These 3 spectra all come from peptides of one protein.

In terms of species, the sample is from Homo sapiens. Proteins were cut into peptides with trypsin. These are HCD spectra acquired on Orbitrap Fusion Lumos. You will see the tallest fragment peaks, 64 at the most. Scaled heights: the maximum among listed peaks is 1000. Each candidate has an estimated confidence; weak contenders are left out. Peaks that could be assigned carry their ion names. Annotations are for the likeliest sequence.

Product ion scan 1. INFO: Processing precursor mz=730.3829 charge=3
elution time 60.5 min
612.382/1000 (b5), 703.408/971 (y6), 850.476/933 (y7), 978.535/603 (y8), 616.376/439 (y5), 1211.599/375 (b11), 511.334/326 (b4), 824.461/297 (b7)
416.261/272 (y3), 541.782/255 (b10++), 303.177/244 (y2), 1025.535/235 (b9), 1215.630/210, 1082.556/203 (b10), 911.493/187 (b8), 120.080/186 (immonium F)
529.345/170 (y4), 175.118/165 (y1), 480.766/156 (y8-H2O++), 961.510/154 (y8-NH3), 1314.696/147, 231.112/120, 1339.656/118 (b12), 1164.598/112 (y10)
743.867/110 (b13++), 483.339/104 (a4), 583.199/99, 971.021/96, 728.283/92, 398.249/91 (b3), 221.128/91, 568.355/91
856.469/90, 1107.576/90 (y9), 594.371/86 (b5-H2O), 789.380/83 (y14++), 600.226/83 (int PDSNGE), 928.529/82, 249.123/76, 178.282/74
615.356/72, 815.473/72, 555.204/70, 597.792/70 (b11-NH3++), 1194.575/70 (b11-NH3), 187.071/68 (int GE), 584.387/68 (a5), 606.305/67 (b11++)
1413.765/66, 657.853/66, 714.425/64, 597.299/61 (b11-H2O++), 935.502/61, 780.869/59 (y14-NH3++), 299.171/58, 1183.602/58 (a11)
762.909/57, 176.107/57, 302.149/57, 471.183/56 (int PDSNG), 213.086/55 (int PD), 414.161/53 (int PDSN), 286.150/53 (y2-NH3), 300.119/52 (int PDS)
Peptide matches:
1. RLQITPDSNGEQFSSLIQR	confident, 99%

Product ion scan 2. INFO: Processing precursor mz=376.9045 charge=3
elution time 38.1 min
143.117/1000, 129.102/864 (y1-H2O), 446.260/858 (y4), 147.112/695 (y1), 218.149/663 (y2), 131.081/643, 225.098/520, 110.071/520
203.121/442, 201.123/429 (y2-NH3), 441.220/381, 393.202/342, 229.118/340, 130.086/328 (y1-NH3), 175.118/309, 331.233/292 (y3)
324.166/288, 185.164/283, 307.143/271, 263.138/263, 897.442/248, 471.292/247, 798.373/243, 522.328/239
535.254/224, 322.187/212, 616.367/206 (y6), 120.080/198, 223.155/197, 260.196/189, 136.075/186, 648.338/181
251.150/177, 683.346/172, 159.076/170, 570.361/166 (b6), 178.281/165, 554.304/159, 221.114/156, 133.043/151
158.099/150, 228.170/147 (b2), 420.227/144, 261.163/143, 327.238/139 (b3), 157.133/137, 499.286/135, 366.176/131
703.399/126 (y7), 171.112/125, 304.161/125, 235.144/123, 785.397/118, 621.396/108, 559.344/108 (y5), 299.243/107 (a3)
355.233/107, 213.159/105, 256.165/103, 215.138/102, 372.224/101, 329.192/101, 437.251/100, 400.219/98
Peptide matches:
1. VKVVSGIDLAK	confident, 99%

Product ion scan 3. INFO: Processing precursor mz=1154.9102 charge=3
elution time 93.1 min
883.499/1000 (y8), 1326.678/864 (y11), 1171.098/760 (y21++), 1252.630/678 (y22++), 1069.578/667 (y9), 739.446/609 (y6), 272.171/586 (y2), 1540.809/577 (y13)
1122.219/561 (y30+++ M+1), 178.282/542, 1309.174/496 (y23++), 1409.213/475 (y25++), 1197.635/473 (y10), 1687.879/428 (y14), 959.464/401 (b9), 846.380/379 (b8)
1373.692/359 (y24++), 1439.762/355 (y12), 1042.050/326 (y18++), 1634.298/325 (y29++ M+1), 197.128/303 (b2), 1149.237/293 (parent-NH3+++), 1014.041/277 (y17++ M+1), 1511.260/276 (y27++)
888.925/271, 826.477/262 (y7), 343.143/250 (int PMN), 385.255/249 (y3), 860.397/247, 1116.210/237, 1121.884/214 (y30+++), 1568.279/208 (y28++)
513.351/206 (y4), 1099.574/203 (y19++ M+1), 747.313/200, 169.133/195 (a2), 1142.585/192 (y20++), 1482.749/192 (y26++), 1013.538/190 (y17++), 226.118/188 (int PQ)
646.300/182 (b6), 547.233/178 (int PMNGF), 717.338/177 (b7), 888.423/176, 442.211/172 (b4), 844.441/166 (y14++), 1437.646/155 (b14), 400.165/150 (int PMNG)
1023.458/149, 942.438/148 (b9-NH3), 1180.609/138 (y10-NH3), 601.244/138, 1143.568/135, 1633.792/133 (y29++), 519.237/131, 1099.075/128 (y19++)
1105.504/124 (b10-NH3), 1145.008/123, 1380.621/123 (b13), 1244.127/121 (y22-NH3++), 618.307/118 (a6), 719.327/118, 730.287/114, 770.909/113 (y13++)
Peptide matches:
1. VPMNGFAELYGSNGPQLFTIEQWGSPEKLPR	fairly confident, 95%

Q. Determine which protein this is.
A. E3 ubiquitin-protein ligase NEDD4-like (NEDD4L, Q96PU5).

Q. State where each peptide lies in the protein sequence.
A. VKVVSGIDLAK (24-34), RLQITPDSNGEQFSSLIQR (314-332), VPMNGFAELYGSNGPQLFTIEQWGSPEKLPR (908-938).

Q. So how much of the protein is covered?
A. 61/975 residues (6%).